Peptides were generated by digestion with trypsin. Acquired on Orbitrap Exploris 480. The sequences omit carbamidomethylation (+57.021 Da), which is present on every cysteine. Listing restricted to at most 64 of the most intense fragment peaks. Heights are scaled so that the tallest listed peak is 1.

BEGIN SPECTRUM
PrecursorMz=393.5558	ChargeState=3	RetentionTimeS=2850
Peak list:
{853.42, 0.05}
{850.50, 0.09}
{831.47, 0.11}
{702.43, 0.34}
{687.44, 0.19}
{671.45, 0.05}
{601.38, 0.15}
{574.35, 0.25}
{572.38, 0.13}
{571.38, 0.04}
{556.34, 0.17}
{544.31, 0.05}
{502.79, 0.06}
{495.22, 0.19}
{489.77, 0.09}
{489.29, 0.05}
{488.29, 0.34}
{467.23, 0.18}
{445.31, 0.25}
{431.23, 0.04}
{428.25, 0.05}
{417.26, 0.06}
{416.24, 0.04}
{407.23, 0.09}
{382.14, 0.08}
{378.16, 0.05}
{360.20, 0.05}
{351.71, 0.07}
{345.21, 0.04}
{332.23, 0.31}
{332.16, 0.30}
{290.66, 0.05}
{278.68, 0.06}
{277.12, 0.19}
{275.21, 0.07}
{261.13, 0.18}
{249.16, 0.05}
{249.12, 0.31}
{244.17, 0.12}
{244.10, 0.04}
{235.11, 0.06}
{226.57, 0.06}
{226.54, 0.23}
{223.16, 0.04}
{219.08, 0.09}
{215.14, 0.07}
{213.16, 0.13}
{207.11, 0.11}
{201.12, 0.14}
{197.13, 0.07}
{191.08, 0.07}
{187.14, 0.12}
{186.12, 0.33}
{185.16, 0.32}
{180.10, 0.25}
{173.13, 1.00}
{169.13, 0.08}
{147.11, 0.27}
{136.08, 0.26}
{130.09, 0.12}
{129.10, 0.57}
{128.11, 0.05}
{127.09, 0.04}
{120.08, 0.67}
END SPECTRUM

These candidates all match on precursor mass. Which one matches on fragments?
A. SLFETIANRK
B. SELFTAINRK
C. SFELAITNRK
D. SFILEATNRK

The answer is A. For the b and y ions, the match counts are 10 for A, 5 for B, 5 for C and 5 for D.

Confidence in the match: confident
Interpreted peaks: 120.08 = F immonium; 129.10 = y_1-H2O; 130.09 = y_1-NH3; 147.11 = y_1; 173.13 = a_2; 201.12 = b_2; 351.71 = y_6^2; 378.16 = internal-FET; 407.23 = y_7-H2O^2; 416.24 = y_7^2; 417.26 = y_3; 488.29 = y_4; 489.77 = y_8^2; 601.38 = y_5; 702.43 = y_6; 831.47 = y_7